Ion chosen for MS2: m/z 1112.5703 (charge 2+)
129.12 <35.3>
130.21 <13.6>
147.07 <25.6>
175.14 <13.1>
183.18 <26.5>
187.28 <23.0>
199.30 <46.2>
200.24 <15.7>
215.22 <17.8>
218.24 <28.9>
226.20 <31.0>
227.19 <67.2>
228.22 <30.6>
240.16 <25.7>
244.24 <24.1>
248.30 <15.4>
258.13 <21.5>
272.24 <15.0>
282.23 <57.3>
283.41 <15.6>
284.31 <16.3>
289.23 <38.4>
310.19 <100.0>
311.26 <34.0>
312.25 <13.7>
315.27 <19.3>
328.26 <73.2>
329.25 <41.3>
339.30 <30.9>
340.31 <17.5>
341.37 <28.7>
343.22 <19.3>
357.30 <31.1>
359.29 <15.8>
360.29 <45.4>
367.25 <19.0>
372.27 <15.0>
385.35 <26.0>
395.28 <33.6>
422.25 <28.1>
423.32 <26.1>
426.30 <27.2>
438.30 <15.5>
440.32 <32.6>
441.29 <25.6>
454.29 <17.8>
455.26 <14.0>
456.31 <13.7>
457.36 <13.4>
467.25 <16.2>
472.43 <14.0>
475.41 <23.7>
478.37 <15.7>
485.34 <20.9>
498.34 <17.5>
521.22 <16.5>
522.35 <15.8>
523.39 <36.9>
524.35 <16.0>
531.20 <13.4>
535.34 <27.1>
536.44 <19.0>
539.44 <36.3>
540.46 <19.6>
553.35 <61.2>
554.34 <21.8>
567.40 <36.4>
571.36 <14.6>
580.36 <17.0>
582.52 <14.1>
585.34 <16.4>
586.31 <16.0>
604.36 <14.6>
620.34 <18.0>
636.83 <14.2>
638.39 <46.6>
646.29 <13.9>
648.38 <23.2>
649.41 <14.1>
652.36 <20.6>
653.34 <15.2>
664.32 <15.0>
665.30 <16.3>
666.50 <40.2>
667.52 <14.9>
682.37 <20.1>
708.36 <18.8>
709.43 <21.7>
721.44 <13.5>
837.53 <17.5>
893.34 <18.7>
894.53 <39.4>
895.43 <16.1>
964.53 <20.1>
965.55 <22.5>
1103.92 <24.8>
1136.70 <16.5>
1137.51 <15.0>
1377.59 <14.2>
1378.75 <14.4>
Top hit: IITIGSVVGTM(ox)GNAGQAN(deam)YAAAK - 95%
Molecular formula: C95H158N26O33S
Calculated monoisotopic mass: 2223.1205 Da
Error: +2.5 ppm
Bonds covered: 16 of 22
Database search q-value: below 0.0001
Neutral mass: 2223.126 Da
Order taken from the database: I4-G5, G9-M11, G12-N13
Peaks accounted for:
m/z 147.07: y1
m/z 218.24: y2
m/z 289.23: y3
m/z 360.29: y4
m/z 523.39: y5
m/z 638.39: y6
m/z 709.43: y7
m/z 837.53: y8
m/z 894.53: y9
m/z 965.55: y10
m/z 1136.70: y12
m/z 721.44: y15^2+
m/z 227.19: b2
m/z 328.26: b3
m/z 498.34: b5
m/z 585.34: b6
m/z 129.12: y1-H2O
m/z 272.24: y3-NH3
m/z 343.22: y4-NH3
m/z 620.34: y6-H2O
m/z 310.19: b3-H2O
m/z 567.40: b6-H2O
m/z 666.50: b7-H2O
m/z 199.30: a2
m/z 1103.92: precursor-H2O^2+
m/z 524.35: y5 iso1
m/z 667.52: b7-H2O iso1
m/z 895.43: y9 iso1

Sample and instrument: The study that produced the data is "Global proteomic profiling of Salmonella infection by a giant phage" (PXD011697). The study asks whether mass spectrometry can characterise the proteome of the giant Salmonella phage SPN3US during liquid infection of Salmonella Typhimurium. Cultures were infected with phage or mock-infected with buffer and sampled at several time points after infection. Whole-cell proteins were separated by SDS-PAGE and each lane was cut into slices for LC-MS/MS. Conditions of this sample: organism: Salmonella enterica serovar Typhimurium; material: cells; medium: M9CA medium with glucose. Peptides were generated by digestion with trypsin. MS instrument: Orbitrap Fusion Lumos. Fragments were measured at unit resolution, so match them within 0.5 m/z.